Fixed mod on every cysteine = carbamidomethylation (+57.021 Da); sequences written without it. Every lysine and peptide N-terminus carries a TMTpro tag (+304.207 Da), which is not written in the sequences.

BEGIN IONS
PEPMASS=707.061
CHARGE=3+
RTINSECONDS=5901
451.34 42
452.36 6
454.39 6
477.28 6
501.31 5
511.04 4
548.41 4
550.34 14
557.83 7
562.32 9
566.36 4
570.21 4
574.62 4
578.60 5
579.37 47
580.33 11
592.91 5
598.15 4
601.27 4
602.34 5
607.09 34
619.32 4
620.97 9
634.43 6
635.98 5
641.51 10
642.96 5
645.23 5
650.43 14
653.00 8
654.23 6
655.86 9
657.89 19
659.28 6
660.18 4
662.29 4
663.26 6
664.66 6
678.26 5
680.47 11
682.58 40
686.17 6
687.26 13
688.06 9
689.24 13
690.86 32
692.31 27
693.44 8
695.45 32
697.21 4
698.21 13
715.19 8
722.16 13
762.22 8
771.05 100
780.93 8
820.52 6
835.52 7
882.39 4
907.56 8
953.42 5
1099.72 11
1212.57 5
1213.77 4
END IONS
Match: IDS[Phospho]LSAQLSQLQK (85%); IDSLS[Phospho]AQLSQLQK (15%)
The site of the modification is ambiguous.
Elemental formula: C77[13C]14H158N19[15N]4O31P
Calculated mass: 2118.1583 Da
Intensity explained: 46%
Backbone bonds with an ion: 5 of 12
Protein: Prelamin-A/C (Lmna, P48678)
Organism: Mus musculus
Observed mass: 2118.161 Da
Residues the ladder does not order: I1-Q7, Q10-L11
Fragment matches (first sequence): 451.34 [y1], 579.37 [y2], 820.52 [y4], 907.56 [y5], 511.04 [y6++], 550.34 [b7++], 1212.57 [b8], 607.09 [b8++], 650.43 [b9++], 771.05 [b11++], 562.32 [y2-NH3], 602.34 [b3-H3PO4], 882.39 [b5-H2O], 501.31 [b7-H3PO4++], 557.83 [b8-H3PO4++], 641.51 [b9-H2O++], 722.16 [b11-H3PO4++], 452.36 [y1 isotope], 580.33 [y2 isotope], 1213.77 [b8 isotope]

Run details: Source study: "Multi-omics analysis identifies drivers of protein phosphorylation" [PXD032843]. Organism(s): Mus musculus. Urea lysis, reduction/alkylation, Lys-C/trypsin digestion, TMT16plex (heart, kidney) or TMT11plex (liver) labelling with pooled reference channel, Fe-NTA phosphopeptide enrichment; nanoLC on Orbitrap Eclipse/Lumos, SPS-MS3, FAIMS. Experimental condition: strain: Collaborative Cross strains (mixed in multiplex); material: kidney; treatment: fasted 6 hours; extract: Fe-NTA phosphopeptide enrichment; multiplexed samples: male and female mice of 58 Collaborative Cross strains plus pooled reference. For digestion, trypsin was used. MS2 fragmentation method: CID. MS2 resolution: low (0.5 m/z tolerance).